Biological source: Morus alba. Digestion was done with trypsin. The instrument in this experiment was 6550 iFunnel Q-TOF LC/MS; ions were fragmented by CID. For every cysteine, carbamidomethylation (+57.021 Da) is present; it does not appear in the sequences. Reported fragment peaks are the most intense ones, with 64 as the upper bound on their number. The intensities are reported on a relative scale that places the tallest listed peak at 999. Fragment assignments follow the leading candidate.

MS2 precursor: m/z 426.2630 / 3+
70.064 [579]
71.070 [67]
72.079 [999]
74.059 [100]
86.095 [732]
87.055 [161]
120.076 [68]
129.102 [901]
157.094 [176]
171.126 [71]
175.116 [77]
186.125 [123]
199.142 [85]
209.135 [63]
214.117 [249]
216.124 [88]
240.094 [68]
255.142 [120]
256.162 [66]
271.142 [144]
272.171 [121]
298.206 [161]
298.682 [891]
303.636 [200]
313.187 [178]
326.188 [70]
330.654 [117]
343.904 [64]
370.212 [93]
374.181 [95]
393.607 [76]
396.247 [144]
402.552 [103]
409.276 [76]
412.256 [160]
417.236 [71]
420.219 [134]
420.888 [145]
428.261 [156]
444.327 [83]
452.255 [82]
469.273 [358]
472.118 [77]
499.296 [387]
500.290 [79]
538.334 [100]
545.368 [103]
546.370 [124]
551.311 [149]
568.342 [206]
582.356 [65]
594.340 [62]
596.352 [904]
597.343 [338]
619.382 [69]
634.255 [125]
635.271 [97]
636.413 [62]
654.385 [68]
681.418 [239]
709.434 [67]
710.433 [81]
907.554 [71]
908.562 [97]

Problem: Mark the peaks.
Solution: 72.079 imm V; 596.352 y6; 129.102 a2; 298.682 y6++; 86.095 imm L/I; 70.064 imm P; 499.296 y5; 469.273 b5; 214.117 internal-VN; 681.418 b7; 568.342 b6; 313.187 internal-VNV; 157.094 b2; 87.055 imm N; 412.256 internal-VNVV; 428.261 y4; 551.311 b6-NH3; 271.142 b3; 396.247 y8-NH3++; 186.125 y3++; 272.171 y2; 255.142 y2-NH3; 370.212 b4; 199.142 internal-VV; 452.255 b5-NH3; 175.116 y1; 907.554 y9; 709.434 y7

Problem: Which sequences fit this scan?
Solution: GVNVVVIPAGVPR, 99%

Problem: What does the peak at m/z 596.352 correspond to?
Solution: The identity of the m/z 596.352 peak is y6: the last 6 residues (PAGVPR), charge 1+.

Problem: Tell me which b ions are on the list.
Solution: b2, b3, b4, b5, b6 and b7.

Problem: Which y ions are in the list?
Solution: y1, y2, y3, y4, y5, y6, y7 and y9.